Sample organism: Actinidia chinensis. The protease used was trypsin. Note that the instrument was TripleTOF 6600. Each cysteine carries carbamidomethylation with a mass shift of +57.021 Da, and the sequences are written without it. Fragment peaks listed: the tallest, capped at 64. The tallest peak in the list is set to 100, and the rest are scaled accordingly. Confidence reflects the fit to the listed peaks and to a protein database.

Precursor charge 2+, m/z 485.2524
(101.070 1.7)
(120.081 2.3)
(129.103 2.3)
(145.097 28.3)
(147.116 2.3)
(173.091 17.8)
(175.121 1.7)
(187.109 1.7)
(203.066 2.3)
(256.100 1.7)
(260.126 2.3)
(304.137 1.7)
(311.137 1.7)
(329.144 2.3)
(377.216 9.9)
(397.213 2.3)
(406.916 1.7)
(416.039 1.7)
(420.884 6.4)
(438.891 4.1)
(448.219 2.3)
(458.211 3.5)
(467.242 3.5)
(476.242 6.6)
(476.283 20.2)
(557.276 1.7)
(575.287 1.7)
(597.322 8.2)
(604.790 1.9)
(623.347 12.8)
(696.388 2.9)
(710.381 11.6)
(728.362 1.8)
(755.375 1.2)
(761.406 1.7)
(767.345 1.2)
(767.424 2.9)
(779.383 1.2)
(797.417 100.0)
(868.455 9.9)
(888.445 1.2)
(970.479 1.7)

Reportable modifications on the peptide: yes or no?
None.

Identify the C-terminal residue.
Arginine (R)

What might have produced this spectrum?
1) TASSFVTTR (0.99)

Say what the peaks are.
[(797.417, "y7"), (145.097, "a2"), (476.283, "y4"), (173.091, "b2"), (623.347, "y5"), (710.381, "y6"), (868.455, "y8"), (377.216, "y3"), (476.242, "p-H2O++"), (120.081, "immonium F"), (260.126, "b3"), (329.144, "b4-H2O"), (175.121, "y1"), (575.287, "b6-H2O")]

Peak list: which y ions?
y1, y3, y4, y5, y6, y7 and y8.

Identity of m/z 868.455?
m/z 868.455: y8, the last 8 residues (ASSFVTTR), charge 1+.